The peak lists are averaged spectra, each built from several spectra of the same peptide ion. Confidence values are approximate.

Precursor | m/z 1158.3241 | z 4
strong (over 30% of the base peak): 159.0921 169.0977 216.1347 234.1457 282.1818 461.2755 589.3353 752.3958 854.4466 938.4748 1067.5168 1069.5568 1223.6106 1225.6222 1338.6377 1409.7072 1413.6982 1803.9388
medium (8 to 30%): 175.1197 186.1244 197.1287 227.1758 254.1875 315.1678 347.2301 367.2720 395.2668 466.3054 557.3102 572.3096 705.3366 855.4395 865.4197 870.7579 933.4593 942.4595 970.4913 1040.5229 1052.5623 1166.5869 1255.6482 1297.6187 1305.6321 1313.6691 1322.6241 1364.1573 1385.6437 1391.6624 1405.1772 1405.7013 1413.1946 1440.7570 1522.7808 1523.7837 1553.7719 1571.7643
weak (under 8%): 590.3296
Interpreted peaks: y2 +SK at 234.1457, y3 +I at 347.2301, y4 +N at 461.2755, y5 +Q at 589.3353, y6 +Y at 752.3958, y7 +W at 938.4748, y8 +E at 1067.5168, y9 +V at 1166.5869, y10 +G at 1223.6106, y11 +N(deam) at 1338.6377, y12^2 +A at 705.3366, y13 +L at 1522.7808, y16 +PAI at 1803.9388, b15 at 1523.7837, y2-H2O at 216.1347, y5-NH3 at 572.3096, y12-H2O at 1391.6624, b26-H2O^2 at 1405.1772, int PA at 169.0977, int GK at 186.1244, int VP at 197.1287, int IL at 227.1758, int PAI at 282.1818, int NIS at 315.1678, int PAIL at 395.2668, int PAILA at 466.3054, imm. W at 159.0921, y5 M+1 at 590.3296, b26-H2O^2 M+1 at 1405.7013
Proposed sequence: KPPFPATSGAWGKPTC(cam)VN(deam)NVETLC(cam)NVPAILAN(deam)GVEWYQNISK
Estimated probability: 30%
Not ruled out: KPPFPATSGAWGKPTC(cam)VNN(deam)VETLC(cam)NVPAILAN(deam)GVEWYQNISK, probability 30%; KPPFPATSGAWGKPTC(cam)VNNVETLC(cam)N(deam)VPAILAN(deam)GVEWYQNISK, probability 30%
Positional isomers that this scan does not fully resolve.
Organism: Escherichia coli

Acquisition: Material from Escherichia coli was analysed. Ion dissociation was performed by HCD.